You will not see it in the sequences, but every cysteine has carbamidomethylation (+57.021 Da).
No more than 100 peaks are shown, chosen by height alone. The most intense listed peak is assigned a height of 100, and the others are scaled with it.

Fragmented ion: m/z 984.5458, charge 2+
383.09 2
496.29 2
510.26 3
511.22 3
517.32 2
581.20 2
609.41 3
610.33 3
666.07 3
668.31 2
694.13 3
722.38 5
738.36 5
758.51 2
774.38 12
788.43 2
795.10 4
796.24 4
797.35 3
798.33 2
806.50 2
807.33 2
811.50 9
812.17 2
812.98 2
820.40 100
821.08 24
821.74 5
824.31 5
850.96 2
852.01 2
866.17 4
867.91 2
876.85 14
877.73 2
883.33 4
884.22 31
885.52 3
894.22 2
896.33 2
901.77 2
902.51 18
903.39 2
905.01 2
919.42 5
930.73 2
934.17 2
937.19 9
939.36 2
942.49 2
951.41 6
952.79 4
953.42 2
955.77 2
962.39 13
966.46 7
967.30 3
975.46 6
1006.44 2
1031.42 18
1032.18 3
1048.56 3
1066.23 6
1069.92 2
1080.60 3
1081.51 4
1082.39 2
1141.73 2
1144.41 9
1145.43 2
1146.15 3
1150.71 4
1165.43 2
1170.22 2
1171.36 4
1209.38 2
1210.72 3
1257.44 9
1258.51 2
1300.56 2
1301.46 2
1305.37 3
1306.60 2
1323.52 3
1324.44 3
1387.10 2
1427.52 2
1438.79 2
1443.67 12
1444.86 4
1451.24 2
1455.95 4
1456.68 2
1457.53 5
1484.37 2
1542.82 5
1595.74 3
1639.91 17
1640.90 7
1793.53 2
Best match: TNIPVGELLEKEQTQLR
Reliability: 99%
Mods: none
Calculated monoisotopic mass: 1967.0688 Da
Precursor mass error: +4.2 ppm
Share of listed intensity explained: 57%
Cleavages seen: 10 of 16
Source protein: ATP-dependent Clp protease ATP-binding subunit ClpE (C8U37_10190, A0A2T5IR01)
Taxon: Trichococcus patagoniensis
Observed mass: 1967.077 Da
Fragment ions:
694.13,b7-NH3
722.38,y12²⁺
774.38,y6
807.33,b8-NH3
811.50,y14-H2O²⁺
820.40,y14²⁺
824.31,b8
876.85,y15²⁺
884.22,y7-H2O
902.51,y7
903.39,y7 M+1
919.42,b9-H2O
937.19,b9
975.46,parent-H2O²⁺
1031.42,y8
1048.56,b10-H2O
1144.41,y9
1145.43,y9 M+1
1257.44,y10
1258.51,y10 M+1
1323.52,b12
1443.67,y12
1444.86,y12 M+1
1542.82,y13
1639.91,y14
1640.90,y14 M+1

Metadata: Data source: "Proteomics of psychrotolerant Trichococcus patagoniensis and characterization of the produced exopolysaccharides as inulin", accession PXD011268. Taxonomy: Trichococcus patagoniensis. Conditions of this sample: strain: DSM 18806T; material: cells; treatment: growth at 30 °C; extract: French press lysate, in-gel tryptic digest; fraction: gel slice a. Proteins were cut into peptides with trypsin. MS/MS on LTQ Orbitrap, fragmentation by CID. The fragment scans are low resolution (about ±0.5 m/z).